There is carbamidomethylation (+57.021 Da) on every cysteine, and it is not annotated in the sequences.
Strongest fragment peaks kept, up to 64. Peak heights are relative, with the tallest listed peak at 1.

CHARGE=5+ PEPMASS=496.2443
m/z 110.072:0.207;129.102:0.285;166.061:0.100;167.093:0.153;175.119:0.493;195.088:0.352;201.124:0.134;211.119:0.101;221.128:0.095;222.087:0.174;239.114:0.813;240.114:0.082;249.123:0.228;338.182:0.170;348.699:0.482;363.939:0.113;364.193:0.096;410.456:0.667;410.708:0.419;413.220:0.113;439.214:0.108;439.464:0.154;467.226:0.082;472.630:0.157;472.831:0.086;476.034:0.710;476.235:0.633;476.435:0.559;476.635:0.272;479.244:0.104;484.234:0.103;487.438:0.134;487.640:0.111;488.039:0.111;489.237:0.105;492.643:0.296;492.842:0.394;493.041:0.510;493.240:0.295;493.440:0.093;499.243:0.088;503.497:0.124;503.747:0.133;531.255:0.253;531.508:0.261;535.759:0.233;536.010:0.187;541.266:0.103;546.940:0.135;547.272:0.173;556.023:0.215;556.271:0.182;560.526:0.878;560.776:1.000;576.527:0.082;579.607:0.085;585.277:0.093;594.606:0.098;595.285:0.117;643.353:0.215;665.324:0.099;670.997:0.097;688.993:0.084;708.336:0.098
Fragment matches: 239.114 = b2 | 476.034 = y19^5 | 476.235 = y19^5 iso1 | 476.435 = y19^5 iso2 | 493.041 = p-NH3^5 iso1 | 175.119 = y1 | 348.699 = y5++ | 492.842 = p-NH3^5 | 492.643 = p-H2O^5 | 493.240 = p-NH3^5 iso2 | 476.635 = y19^5 iso3 | 110.072 = imm H | 547.272 = y13+++ iso1 | 338.182 = b3 | 546.940 = y13+++ | 413.220 = y6++ | 211.119 = a2 | 594.606 = b15+++ | 670.997 = y16+++ | 585.277 = y14+++ | 493.440 = p-NH3^5 iso3 | 467.226 = b4
Suggested sequence: THVEKEDGEARERDEIRHDR (90%)
Modifications: none
Monoisotopic mass: 2476.1803 Da
Precursor error: +1.9 ppm
Explained intensity: 45%
Backbone bonds with an ion: 9 of 19
Taxon: Homo sapiens

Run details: Sample origin: Homo sapiens. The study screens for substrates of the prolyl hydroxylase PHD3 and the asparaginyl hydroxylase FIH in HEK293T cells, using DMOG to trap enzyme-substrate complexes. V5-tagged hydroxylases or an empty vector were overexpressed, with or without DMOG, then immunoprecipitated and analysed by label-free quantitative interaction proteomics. Sample details: strain: HEK293T; medium: DMEM with 10% fetal calf serum and 2 mM glutamine; method: Q Exactive, HCD, label-free. Digested with trypsin. Ion dissociation was performed by HCD.